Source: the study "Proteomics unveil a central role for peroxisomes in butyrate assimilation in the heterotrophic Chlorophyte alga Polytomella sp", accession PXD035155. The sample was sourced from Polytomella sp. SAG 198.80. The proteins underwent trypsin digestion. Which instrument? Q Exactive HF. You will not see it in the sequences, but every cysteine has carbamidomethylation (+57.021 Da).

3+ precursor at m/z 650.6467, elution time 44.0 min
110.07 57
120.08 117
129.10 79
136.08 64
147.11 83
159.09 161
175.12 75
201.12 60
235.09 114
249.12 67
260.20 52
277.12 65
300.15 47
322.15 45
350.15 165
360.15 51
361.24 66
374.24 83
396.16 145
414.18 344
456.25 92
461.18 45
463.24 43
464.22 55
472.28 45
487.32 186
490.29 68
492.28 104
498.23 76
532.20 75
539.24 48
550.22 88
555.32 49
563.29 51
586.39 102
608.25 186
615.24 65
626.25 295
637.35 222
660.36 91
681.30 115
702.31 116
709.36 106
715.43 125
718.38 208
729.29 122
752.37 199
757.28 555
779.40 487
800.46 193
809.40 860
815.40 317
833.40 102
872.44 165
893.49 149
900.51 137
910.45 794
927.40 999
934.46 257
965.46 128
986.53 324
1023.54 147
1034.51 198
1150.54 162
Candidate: EFHPDMIGLTGDFETIK 99%
PTMs: none
Elemental formula: C88H132N20O28S
Calculated mass: 1948.9241 Da
Precursor mass error: -3.0 ppm
Share of listed intensity explained: 50%
Bonds covered: 13 of 16
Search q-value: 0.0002
Neutral mass: 1948.918 Da
Stretches of unproven order: E1-F2, P4-D5, I7-G8
Fragment annotation: b(8) 927.40, y(7) 809.40, y(8) 910.45, b(6) 757.28, b(3) 414.18, b(5) 626.25, y(5) 637.35, y(6) 752.37, b(5)-H2O 608.25, y(9) 1023.54, b(3)-H2O 396.16, imm F 120.08, y(1) 147.11, y(1)-H2O 129.10, y(4) 490.29, a(2) 249.12, y(3) 361.24, b(2) 277.12, imm H 110.07, y(2) 260.20, y(4)-H2O 472.28